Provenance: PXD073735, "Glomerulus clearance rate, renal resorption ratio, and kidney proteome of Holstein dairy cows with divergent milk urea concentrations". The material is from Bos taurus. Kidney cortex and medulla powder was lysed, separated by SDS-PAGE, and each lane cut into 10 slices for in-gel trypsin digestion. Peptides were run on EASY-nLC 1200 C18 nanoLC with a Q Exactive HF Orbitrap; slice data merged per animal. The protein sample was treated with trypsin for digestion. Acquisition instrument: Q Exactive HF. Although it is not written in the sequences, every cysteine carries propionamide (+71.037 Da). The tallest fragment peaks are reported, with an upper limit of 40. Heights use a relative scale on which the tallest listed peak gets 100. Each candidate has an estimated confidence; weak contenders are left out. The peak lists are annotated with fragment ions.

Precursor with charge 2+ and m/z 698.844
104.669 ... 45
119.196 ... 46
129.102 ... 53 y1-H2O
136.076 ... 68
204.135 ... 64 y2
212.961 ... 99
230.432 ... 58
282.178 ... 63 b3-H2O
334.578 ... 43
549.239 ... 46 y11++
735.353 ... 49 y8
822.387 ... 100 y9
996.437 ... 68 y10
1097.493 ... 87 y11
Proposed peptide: VSITCSGSSSNVGK
How sure: probable, 90%
Next best: none in contention
Modified residues: only the fixed ones
Formula: C55H97N17O23S
Intensity explained: 60%
Bonds covered: 5 of 13
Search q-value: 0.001
Protein match: Ig lamda chain variable region (A0A6B9SEE4)
Organism: Bos taurus
Neutral mass: 1395.673 Da